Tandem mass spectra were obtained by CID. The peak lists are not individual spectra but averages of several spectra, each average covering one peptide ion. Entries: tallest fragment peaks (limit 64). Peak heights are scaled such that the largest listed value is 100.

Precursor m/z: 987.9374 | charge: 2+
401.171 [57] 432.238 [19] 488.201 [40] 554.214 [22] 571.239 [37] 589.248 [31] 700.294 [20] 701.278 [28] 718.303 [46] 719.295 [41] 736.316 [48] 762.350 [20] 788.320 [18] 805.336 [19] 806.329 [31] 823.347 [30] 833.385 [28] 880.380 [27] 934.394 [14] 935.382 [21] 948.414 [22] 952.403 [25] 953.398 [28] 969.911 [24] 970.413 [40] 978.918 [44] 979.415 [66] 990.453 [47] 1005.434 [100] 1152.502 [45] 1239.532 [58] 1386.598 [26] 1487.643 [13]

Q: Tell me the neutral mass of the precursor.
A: Subtract 1.00728 from the m/z and multiply the result by 2: 1973.860 Da.

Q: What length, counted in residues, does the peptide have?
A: Residue count: 19.

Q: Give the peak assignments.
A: 432.24 is y4 | 762.35 is y7 | 833.39 is y8 | 948.41 is y9 | 1005.43 is y10 | 1152.50 is y11 | 1239.53 is y12 | 1386.60 is y13 | 1487.64 is y14 | 880.38 is y17²⁺ | 401.17 is b4 | 488.20 is b5 | 589.25 is b6 | 736.32 is b7 | 823.35 is b8 | 970.41 is b9 | 571.24 is b6-H2O | 718.30 is b7-H2O | 719.30 is b7-NH3 | 805.34 is b8-H2O | 952.40 is b9-H2O | 978.92 is parent-H2O²⁺ | 979.42 is parent-NH3²⁺ | 953.40 is b9-H2O iso1

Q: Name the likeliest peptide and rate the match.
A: NTNASTFSFGDANTDSTPK
Reliability: 0.99

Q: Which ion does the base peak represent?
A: Peak m/z 1005.434 -> y10: the last 10 residues (GDANTDSTPK), charge 1+.

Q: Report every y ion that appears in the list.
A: y4, y7, y8, y9, y10, y11, y12, y13, y14 and y17.

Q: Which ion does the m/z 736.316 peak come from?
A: m/z 736.316 = b7; the first 7 residues (NTNASTF), charge 1+.